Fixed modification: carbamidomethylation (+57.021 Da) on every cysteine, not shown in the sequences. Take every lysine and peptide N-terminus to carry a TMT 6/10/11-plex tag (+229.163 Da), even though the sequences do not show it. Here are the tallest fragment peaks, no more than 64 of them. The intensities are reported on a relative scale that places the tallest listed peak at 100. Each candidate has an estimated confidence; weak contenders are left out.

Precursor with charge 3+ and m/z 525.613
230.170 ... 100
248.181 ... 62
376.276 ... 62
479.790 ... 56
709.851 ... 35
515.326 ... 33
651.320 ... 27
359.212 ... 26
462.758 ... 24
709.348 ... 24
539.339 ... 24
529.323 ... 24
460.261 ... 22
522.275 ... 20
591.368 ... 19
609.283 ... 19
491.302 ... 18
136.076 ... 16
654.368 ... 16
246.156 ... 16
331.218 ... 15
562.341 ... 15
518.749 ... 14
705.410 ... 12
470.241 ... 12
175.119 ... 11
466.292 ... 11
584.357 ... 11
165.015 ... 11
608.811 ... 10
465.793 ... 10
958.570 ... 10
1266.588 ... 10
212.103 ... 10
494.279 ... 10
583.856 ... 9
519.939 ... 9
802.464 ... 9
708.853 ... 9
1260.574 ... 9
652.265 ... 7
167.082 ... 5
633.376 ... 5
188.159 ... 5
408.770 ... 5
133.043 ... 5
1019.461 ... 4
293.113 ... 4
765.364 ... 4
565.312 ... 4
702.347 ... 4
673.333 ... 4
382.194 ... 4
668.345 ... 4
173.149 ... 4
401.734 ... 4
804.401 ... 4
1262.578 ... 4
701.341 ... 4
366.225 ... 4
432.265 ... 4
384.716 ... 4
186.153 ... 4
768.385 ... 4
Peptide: EYENRDYK (99%)
Modifications: only the fixed ones; Elemental formula: C64[13C]8H109N15[15N]2O22; Calculated mass: 1573.8142 Da; Intensity explained: 40%; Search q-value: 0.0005; Protein match: Synergin gamma (SYNRG, Q9UMZ2); Protein's organism: Homo sapiens; Order taken from the database: none
Matched peaks: 136.076 [imm. Y], 230.170 [cleaved tag], 331.218 [a1], 359.212 [b1], 376.276 [y1], 462.758 [y5++], 494.279 [a2], 518.749 [b6++], 519.939 [prec-NH3+++], 522.275 [b2], 539.339 [y2], 608.811 [y7++], 651.320 [b3], 654.368 [y3], 765.364 [b4], 1019.461 [b6-NH3]

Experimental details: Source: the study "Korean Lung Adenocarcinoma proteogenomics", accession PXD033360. Sample source (organism): Homo sapiens. Recorded for this sample: material: lung tissue; clinical group: never-smoker lung adenocarcinoma without EGFR or ALK alteration; extract: tryptic peptides, high-pH reversed-phase fraction, global proteome; fraction: 21. Proteolysis: trypsin. Run on Q Exactive, fragmented with HCD.